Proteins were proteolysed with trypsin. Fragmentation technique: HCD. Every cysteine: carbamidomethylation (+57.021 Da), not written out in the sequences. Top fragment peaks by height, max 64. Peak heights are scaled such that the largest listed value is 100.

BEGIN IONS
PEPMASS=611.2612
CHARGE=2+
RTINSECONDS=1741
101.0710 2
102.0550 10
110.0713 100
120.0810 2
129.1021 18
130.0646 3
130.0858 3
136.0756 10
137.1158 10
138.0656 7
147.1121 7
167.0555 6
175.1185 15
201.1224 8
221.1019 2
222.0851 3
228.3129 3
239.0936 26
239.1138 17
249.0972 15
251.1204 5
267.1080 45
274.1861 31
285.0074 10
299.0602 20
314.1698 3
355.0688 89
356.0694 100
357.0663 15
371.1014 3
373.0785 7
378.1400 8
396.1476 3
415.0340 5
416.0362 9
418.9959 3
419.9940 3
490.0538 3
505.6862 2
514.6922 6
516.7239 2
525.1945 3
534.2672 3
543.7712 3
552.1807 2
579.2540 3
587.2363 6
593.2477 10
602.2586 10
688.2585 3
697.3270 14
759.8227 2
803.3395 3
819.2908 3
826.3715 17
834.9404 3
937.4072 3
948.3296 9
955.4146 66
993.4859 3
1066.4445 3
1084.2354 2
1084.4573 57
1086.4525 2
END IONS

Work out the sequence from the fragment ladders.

A precursor at m/z 611.2612 with charge 2+ means a neutral mass of 1220.508 Da.

The y-ion series, read from the C-terminus, with a start of 19.018 (water plus a proton):
y1 175.1185: +156.1007 = R
y2 274.1861: +99.0676 = V
y4 534.2672: +260.0811 = a gap that fits E + M (order open)
y5 697.3270: +163.0598 = Y
y6 826.3715: +129.0445 = E
y7 955.4146: +129.0431 = a mass that would fit E
y8 1084.4573: +129.0427 = E
Intact peptide (MH+) less the final y ion: 137.06 = H

Reading from the N-terminal end, the b series starts at a proton (1.007):
b2 267.1080: +266.1007 = a gap that fits E + H (order open)
b3 396.1476: +129.0396 = a mass that would fit E
b4 525.1945: +129.0469 = E
b5 688.2585: +163.0640 = Y
b6 819.2908: +131.0323 = M
b7 948.3296: +129.0388 = E
From: last b ion; to: whole peptide (MH+ - H2O); difference: 255.17 = a gap that fits R + V (order open)

Combined: HE<129.0396>EYMEVR. These steps give only the mass of each gap.

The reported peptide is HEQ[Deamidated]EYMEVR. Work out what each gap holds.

Q[Deamidated] accounts for the 129.0396 gap (calc. 129.043).
Its calculated mass is 1220.513 Da, and the precursor gives 1220.508.

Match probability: 99%
Peak annotations:
imm E	102.0550
imm H	110.0713
imm Y	136.0756
y(1)	175.1185
a(2)	239.1138
b(2)-H2O	249.0972
b(2)	267.1080
y(2)	274.1861
b(3)-H2O	378.1400
b(3)	396.1476
b(4)	525.1945
y(4)	534.2672
precursor-H2O++	602.2586
b(5)	688.2585
y(5)	697.3270
b(6)	819.2908
y(6)	826.3715
y(7)-H2O	937.4072
b(7)	948.3296
y(7)	955.4146
y(8)-H2O	1066.4445
y(8)	1084.4573